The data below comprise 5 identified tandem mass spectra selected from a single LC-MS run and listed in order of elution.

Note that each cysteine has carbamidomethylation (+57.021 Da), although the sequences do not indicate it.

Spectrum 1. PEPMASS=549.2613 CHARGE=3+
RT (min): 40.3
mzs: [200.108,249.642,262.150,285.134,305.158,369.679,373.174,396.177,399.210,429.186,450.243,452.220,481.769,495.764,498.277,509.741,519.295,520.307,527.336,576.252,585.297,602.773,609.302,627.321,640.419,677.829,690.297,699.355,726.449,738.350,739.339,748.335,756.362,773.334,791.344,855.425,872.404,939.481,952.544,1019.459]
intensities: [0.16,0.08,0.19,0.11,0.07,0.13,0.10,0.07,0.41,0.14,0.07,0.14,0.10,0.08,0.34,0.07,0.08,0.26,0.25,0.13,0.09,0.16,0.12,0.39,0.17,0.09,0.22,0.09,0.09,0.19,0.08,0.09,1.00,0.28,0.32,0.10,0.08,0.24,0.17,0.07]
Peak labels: y3(2+) at 200.108, y4(2+) at 249.642, y2 at 262.150, int. FH at 285.134, y5-H2O(2+) at 305.158, y6-H2O(2+) at 369.679, b6(2+) at 396.177, y3 at 399.210, b3 at 429.186, y11(3+) at 452.220, y4 at 498.277, b4 at 576.252, y10(2+) at 609.302, y5 at 627.321, y11(2+) at 677.829, b5 at 690.297, y6-H2O at 738.350, y6-NH3 at 739.339, y6 at 756.362, b6-H2O at 773.334, b6 at 791.344, y7 at 855.425, b7-H2O at 872.404, b8 at 1019.459
Peptide call: (+43.01)-TFHFNTVEEVHSR, 99%
Chemical formula: C72H104N22O23

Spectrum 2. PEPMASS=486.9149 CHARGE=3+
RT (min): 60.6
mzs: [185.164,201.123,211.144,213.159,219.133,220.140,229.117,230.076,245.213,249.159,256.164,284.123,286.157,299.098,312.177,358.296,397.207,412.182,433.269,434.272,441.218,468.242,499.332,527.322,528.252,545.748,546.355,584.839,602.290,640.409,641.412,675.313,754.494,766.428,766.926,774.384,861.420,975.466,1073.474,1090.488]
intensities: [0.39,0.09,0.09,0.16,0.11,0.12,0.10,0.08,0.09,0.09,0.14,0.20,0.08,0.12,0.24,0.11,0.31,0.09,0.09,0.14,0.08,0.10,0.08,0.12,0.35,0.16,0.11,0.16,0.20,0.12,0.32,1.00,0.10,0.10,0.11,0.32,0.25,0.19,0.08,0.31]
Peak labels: int. VL-CO at 185.164, int. LD-CO at 201.123, int. VL at 213.159, int. LD at 229.117, int. DN at 230.076, b2 at 256.164, y2 at 312.177, y3 at 441.218, y4 at 528.252, y9(2+) at 545.748, y10(2+) at 602.290, y5 at 675.313, y6 at 774.384, y7 at 861.420, y8 at 975.466, y9-NH3 at 1073.474, y9 at 1090.488
Peptide call: (+43.01)-IVLDNSVFSEHR, 99%
Chemical formula: C63H99N19O21

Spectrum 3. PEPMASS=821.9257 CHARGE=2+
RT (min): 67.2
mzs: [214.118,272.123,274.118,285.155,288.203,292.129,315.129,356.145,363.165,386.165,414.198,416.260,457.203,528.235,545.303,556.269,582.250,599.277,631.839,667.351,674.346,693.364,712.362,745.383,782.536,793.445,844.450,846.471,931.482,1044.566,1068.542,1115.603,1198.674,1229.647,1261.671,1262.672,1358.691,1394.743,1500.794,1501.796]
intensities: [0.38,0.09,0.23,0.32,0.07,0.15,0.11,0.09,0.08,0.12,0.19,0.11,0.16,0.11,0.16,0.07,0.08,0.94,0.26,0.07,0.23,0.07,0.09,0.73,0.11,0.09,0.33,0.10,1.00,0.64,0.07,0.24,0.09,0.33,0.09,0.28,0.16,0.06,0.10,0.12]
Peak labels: b2 at 214.118, int. AAE at 272.123, b3 at 285.155, y2 at 288.203, int. AEN at 315.129, int. AAEN at 386.165, b4 at 414.198, y3 at 416.260, b5 at 528.235, y4 at 545.303, b6-NH3 at 582.250, b6 at 599.277, y5 at 674.346, b7 at 712.362, y6 at 745.383, y7 at 844.450, y8 at 931.482, y9 at 1044.566, y10 at 1115.603, y11 at 1229.647, y12 at 1358.691
Peptide call: (+43.01)-VAAENALSVAEEQIR, 99%
Chemical formula: C68H115N21O26

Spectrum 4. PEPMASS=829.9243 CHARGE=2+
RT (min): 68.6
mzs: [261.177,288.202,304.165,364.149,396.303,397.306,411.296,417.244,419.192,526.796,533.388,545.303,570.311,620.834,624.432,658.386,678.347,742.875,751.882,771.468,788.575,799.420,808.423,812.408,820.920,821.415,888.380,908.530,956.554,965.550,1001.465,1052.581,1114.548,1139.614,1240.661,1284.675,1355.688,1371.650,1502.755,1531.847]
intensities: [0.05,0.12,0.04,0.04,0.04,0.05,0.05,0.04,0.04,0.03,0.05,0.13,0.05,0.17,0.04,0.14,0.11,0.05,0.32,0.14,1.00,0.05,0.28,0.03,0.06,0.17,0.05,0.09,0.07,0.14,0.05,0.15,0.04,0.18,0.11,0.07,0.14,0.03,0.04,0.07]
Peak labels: y2 at 288.202, b2 at 304.165, int. FDT at 364.149, y3 at 417.244, b3 at 419.192, y9(2+) at 526.796, y4 at 545.303, y10(2+) at 570.311, y11(2+) at 620.834, y5 at 658.386, y12(2+) at 678.347, b13(2+) at 742.875, y13(2+) at 751.882, y6 at 771.468, precursor-H2O(2+) at 820.920, precursor-NH3(2+) at 821.415, b8 at 888.380, y7 at 908.530, y8 at 965.550, b9 at 1001.465, y9 at 1052.581, b10 at 1114.548, y10 at 1139.614, y11 at 1240.661, y12 at 1355.688, b12 at 1371.650, y13 at 1502.755
Peptide call: (+43.01)-IFDTSSGHLIQELR, 99%
Chemical formula: C72H115N21O24

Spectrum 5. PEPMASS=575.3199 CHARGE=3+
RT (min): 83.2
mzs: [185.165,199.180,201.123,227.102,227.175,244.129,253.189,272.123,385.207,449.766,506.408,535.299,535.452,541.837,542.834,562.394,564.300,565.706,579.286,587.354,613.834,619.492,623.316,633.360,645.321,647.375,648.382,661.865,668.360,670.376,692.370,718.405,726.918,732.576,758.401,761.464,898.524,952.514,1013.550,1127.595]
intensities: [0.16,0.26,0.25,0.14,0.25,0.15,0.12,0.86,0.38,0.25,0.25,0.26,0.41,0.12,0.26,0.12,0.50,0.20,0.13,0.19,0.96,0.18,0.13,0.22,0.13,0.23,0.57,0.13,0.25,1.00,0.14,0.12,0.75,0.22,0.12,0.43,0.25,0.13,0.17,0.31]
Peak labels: int. IL-CO at 199.180, int. IL at 227.175, a2 at 244.129, b2 at 272.123, b3 at 385.207, y7(2+) at 449.766, y4 at 535.299, y9(2+) at 564.300, y10(2+) at 613.834, y5 at 648.382, y11-NH3(2+) at 661.865, y11(2+) at 670.376, y12-NH3(2+) at 718.405, y12(2+) at 726.918, y6 at 761.464, y7 at 898.524, y8 at 1013.550, y9 at 1127.595
Peptide call: (+43.01)-DILLVNDHLLNFVR, 99%
Chemical formula: C78H126N22O22

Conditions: The sample was obtained from Homo sapiens. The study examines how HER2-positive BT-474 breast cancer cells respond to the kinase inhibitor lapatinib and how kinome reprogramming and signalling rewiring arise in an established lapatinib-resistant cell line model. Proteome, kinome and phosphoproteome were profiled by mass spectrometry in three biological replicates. Sample conditions: strain: BT-474; material: cultured breast cancer cells; extract: full proteome, hydrophilic strong anion exchange fractionation; fraction: 11. The protease used was trypsin. MS2 fragmentation method: HCD.